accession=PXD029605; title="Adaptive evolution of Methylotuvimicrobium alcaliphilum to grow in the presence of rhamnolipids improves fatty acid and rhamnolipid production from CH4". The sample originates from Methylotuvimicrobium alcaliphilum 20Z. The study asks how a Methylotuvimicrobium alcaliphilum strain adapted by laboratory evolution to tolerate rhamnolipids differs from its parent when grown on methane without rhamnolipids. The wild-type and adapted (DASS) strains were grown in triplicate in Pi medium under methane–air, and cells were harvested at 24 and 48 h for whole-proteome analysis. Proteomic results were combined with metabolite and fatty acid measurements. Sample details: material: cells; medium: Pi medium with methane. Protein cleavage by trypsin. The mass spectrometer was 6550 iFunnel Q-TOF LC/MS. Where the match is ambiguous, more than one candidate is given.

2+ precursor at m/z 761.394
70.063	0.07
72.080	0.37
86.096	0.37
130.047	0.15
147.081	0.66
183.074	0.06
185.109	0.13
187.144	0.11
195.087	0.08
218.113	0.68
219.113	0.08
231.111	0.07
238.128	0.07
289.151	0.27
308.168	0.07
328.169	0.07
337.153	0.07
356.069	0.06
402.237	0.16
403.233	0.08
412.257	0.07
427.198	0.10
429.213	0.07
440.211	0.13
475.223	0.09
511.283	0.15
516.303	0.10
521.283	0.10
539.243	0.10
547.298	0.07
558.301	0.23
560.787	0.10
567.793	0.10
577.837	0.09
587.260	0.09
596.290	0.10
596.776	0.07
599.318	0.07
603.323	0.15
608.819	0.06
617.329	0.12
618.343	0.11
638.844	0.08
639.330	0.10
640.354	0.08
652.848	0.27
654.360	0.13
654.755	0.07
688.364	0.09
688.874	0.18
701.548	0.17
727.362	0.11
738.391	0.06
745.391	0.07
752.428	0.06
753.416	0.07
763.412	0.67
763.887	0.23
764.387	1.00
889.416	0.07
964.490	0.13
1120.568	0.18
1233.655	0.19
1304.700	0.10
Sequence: GHLVNSGEAVGVIAAQ
Posterior probability: 90%
Close rivals: none close
PTMs: none
Calculated mass: 1520.7947 Da
Share of listed intensity explained: 36%
Backbone bonds with an ion: 8 of 15
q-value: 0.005
Protein match: DNA-directed RNA polymerase subunit beta' (rpoC, G4STM4)
Position in protein: 906-921
Cleavage: one end was not made by the enzyme
Order not shown by the fragments: G1-H2, V4-N5, S6-V10, G11-V12
Peak annotations:
imm V	72.080
imm L/I	86.096
y1-17	130.047
b2	195.087
y2	218.113
y3	289.151
b3	308.168
y4	402.237
b5	521.283
b12^2	560.787
b13-17^2	608.819
b13^2	617.329
y7-17	640.354
b14^2	652.848
b15^2	688.364
b10	964.490
b12	1120.568
b13	1233.655
b14	1304.700